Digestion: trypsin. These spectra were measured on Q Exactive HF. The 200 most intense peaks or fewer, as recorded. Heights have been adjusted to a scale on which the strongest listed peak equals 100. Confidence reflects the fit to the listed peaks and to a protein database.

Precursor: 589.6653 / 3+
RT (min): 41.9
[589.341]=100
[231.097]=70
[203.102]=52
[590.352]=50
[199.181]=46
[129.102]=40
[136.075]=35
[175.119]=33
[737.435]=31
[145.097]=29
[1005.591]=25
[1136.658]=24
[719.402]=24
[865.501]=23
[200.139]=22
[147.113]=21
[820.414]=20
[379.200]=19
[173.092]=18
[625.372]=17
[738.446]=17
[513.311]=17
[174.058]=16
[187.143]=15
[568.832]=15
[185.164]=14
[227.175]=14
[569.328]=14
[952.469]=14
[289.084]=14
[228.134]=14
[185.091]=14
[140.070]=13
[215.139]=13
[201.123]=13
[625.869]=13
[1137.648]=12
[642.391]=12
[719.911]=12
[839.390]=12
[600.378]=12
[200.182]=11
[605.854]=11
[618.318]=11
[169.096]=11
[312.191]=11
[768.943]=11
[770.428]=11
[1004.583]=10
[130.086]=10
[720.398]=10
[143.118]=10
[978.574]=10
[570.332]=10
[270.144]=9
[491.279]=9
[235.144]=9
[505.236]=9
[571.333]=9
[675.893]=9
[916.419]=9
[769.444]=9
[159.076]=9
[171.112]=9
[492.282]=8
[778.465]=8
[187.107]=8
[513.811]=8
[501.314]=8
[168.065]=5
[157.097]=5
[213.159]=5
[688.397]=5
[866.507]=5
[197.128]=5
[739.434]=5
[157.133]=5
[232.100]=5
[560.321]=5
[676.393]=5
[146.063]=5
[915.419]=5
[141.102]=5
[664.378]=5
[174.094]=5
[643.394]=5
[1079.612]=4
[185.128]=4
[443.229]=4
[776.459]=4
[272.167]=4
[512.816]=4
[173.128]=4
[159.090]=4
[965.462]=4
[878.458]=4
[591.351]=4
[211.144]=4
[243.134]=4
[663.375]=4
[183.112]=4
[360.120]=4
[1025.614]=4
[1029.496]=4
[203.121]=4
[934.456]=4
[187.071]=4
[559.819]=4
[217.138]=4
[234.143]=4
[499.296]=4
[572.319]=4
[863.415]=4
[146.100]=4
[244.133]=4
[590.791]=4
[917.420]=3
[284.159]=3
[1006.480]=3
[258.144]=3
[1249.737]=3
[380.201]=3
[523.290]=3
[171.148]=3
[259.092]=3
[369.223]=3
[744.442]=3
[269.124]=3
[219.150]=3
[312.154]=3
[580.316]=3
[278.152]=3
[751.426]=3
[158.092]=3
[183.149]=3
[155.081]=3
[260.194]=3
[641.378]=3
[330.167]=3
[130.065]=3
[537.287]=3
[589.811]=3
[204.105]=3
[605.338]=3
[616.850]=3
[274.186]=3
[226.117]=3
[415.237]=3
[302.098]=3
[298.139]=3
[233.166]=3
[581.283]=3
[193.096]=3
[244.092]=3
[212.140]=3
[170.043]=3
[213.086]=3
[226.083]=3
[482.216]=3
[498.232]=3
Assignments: 175.119 y1, 274.186 y2, 501.314 y4, 600.378 y5, 737.435 y6, 369.223 y6 2+, 865.501 y7, 978.574 y8, 1079.612 y9, 1136.658 y10, 568.832 y10 2+, 1249.737 y11, 625.372 y11 2+, 675.893 y12 2+, 719.402 y13 2+, 768.943 y14 2+, 231.097 b2, 330.167 b3, 158.092 y1-NH3, 559.819 y10-H2O 2+, 560.321 y10-NH3 2+, 616.850 y11-NH3 2+, 213.086 b2-H2O, 312.154 b3-H2O, 203.102 a2, 204.105 a2 13C, 232.100 b2 13C, 625.869 y11 2+ 13C, 676.393 y12 2+ 13C, 769.444 y14 2+ 13C, 866.507 y7 13C
Candidate peptides:
1. TEVSTIGTIQHVNLVR (99%)
Mods: none; Calculated monoisotopic mass: 1765.9686 Da; Neutral mass: 1765.974 Da